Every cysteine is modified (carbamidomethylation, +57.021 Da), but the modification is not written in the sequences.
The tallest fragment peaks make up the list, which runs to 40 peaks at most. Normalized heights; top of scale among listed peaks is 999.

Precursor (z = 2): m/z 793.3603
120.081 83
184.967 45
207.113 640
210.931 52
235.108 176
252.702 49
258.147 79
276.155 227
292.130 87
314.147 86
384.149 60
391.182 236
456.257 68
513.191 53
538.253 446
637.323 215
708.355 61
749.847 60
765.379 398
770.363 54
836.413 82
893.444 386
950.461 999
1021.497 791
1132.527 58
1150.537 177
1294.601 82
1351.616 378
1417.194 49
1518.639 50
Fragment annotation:
120.08 imm(F)
207.11 a2
235.11 b2
258.15 y2-H2O
276.16 y2
292.13 b3
391.18 y3
538.25 y4
637.32 y5
708.36 y6
749.85 y16^2
765.38 y7
836.41 y8
893.44 y9
950.46 y10
1021.50 y11
1132.53 y12-H2O
1150.54 y12
1294.60 y14
1351.62 y15
Candidate: SFGGSEAGGAGAVFDEK, probability 0.99
Modified residues: none; Theoretical neutral mass: 1584.7056 Da; Mass error: +0.3 ppm; Cleavages seen: 14 of 16; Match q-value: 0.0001; Measured neutral mass: 1584.706 Da; Order not shown by the fragments: G4-S5, E16-K17

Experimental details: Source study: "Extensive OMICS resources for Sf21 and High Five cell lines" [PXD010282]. Species listed for the study: Spodoptera frugiperda and Trichoplusia ni. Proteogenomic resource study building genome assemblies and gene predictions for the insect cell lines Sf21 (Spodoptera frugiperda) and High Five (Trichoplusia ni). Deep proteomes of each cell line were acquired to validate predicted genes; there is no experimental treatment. Conditions of this sample: strain: High Five; material: cells; extract: tryptic peptides, high pH reversed-phase prefractionated; method: MaxQuant Andromeda peak list, HCD FTMS. The digest was prepared with trypsin. Note that fragments of known charge are reported as if singly charged.